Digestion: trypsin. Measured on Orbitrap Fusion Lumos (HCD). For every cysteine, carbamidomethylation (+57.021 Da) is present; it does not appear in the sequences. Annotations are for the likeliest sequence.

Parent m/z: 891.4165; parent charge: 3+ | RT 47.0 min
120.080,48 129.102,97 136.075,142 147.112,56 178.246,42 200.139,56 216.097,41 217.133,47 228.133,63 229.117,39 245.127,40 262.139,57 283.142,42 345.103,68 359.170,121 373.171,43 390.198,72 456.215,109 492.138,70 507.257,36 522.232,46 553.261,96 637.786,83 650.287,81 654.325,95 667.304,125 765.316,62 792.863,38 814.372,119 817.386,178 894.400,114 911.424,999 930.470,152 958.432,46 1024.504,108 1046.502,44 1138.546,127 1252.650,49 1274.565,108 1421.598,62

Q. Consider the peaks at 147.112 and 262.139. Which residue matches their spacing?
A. Peak-to-peak difference 115.027; matches aspartate (D), residue mass 115.027.

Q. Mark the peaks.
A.
y_1	147.11
y_2	262.14
y_3	390.20
y_4	553.26
y_5	667.30
y_6	814.37
y_7	911.42
y_7^2+	456.22
y_8	1024.50
y_9	1138.55
b_4	507.26
b_5	654.33
b_6	817.39
b_7	930.47
b_10	1274.57
b_10^2+	637.79
b_11	1421.60
y_1-18	129.10
y_3-17	373.17
y_7-17	894.40
b_4-18^2+	245.13
internal-IN-28	200.14
internal-SQ	216.10
internal-IN	228.13
internal-ID	229.12
internal-DND	345.10
internal-PFN	359.17
internal-DNDM[Oxidation]	492.14
internal-PFNY	522.23
internal-PFNYQ	650.29
internal-PFNYQD	765.32
immonium F	120.08
immonium Y	136.08

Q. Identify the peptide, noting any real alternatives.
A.
* KSQYFYIDNDM[Oxidation]INIPFNYQDK - 0.99

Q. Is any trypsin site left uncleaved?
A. Cleavage did not occur after K1; the total is 1.

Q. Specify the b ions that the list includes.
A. b4, b5, b6, b7, b10 and b11.